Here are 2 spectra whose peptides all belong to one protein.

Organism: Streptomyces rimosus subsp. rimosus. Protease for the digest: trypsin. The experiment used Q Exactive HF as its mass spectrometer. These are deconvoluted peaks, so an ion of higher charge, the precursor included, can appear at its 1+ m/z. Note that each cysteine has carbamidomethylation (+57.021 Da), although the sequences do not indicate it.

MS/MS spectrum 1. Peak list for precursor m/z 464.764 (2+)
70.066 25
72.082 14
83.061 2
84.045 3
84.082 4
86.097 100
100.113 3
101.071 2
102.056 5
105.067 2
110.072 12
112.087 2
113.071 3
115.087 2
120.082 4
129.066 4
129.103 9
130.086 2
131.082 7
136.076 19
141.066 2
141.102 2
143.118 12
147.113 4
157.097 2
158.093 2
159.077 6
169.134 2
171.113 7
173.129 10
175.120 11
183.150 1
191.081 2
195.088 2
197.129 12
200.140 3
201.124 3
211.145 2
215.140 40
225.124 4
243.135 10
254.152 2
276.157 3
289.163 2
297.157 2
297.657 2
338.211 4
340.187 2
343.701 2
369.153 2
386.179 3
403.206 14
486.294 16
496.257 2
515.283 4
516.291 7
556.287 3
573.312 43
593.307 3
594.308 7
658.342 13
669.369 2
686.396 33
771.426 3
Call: EILGINNR, high
Assigned peaks: 84.045 = Imm-E-H2O | 86.097 = Imm-L/I | 102.056 = a1+ | 112.087 = Imm-R-NH3 | 143.118 = LG-CO internal | 158.093 = y1-NH3+ | 171.113 = LG internal | 175.120 = y1+ | 215.140 = a2+ | 225.124 = b2-H2O+ | 243.135 = b2+ | 289.163 = y2+ | 338.211 = b3-H2O+ | 343.701 = y6++ | 386.179 = y3-NH3+ | 403.206 = y3+ | 516.291 = y4+ | 556.287 = y5-NH3+ | 573.312 = y5+ | 669.369 = y6-NH3+ | 686.396 = y6+

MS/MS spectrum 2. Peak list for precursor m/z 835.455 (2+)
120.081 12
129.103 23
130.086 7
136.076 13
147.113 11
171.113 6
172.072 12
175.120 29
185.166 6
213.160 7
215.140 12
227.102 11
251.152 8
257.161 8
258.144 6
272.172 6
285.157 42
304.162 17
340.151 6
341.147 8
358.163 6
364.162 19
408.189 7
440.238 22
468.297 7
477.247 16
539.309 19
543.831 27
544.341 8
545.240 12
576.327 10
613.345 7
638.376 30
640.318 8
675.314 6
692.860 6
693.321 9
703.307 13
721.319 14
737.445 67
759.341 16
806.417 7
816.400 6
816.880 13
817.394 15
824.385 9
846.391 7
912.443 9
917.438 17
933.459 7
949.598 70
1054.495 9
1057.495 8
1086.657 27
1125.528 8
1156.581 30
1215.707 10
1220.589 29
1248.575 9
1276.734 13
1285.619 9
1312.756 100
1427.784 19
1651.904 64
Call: ELDPEHLVVVVGHAR, high
Assigned peaks: 175.120 = y1+ | 185.166 = LV-CO internal | 213.160 = LV internal | 215.140 = a2+ | 227.102 = PE internal | 251.152 = HL internal | 340.151 = b3-H2O+ | 358.163 = b3+ | 364.162 = PEH internal | 440.238 = y4+ | 477.247 = PEHL internal | 539.309 = y5+ | 543.831 = y10++ | 638.376 = y6+ | 693.321 = a6+ | 703.307 = b6-H2O+ | 721.319 = b6+ | 737.445 = y7+ | 816.400 = b7-H2O+ | 949.598 = y9+ | 1086.657 = y10+ | 1215.707 = y11+ | 1312.756 = y12+ | 1427.784 = y13+

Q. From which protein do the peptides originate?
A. Bifunctional protein GlmU (glmU, A0ABY3ZA39).

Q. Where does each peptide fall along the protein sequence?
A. ELDPEHLVVVVGHAR (46-60), EILGINNR (234-241).

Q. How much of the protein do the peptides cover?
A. The peptides include 23 of the 485 residues of the protein (5%).